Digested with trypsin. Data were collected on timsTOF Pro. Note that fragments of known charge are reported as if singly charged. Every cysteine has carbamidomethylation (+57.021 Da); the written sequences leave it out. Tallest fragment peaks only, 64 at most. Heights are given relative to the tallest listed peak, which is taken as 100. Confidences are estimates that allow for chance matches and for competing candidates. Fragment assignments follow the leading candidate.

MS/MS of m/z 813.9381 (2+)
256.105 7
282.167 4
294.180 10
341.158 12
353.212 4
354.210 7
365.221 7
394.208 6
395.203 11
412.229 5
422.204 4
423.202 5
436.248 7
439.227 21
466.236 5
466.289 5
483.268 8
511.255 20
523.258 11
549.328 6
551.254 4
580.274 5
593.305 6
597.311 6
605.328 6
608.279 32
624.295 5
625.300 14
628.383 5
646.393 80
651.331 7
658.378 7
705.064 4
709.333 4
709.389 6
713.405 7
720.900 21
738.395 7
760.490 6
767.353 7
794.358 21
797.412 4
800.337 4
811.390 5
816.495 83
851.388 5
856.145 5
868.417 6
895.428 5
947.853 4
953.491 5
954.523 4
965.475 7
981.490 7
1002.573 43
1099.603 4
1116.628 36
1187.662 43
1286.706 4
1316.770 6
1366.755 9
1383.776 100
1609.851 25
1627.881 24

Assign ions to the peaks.
294.180 -> y2 | 341.158 -> b3 | 365.221 -> y3 | 436.248 -> y4 | 597.311 -> a6 | 608.279 -> b6-NH3 | 625.300 -> b6 | 646.393 -> y6 | 720.900 -> y14(2+) | 794.358 -> b7-NH3 | 811.390 -> b7 | 816.495 -> y8 | 851.388 -> b8-NH3 | 868.417 -> b8 | 953.491 -> a9 | 981.490 -> b9 | 1002.573 -> y9 | 1099.603 -> y10-NH3 | 1116.628 -> y10 | 1187.662 -> y11 | 1286.706 -> y12 | 1366.755 -> y13-NH3 | 1383.776 -> y13

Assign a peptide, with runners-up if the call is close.
#1 WGPVANWGLPLAAFK, probability 99%